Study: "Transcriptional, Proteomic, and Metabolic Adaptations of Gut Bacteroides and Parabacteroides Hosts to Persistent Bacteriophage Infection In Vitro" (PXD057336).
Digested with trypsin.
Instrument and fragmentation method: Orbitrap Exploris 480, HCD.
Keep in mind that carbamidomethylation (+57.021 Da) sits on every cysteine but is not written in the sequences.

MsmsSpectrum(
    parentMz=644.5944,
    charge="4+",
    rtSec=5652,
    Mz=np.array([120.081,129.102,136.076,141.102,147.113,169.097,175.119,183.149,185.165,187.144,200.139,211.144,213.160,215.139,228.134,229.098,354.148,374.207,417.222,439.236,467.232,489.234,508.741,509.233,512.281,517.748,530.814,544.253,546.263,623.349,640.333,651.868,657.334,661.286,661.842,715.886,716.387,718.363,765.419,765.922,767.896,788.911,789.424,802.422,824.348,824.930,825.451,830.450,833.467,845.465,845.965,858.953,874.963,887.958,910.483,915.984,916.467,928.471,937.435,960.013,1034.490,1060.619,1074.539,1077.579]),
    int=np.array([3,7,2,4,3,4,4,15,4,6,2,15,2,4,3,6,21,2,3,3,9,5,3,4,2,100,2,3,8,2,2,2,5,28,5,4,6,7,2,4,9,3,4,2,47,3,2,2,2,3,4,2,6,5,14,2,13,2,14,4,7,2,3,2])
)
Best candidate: PAFGGNIVATIVNPEHRPQMATVR
ID confidence: 0.90
Elemental formula: C113H183N35O32S | Intensity explained: 15% | Backbone bonds with an ion: 9 of 23 | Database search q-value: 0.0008
Ions assigned:
  175.119 y1
  802.422 y7
  718.363 y12(2+)
  767.896 y13(2+)
  874.963 y15(2+)
  910.483 y16(2+)
  960.013 y17(2+)
  169.097 b2
  544.253 b6
  657.334 b7
  1077.579 y9-H2O
  141.102 a2
  640.333 parent-NH3(4+)
  120.081 imm. F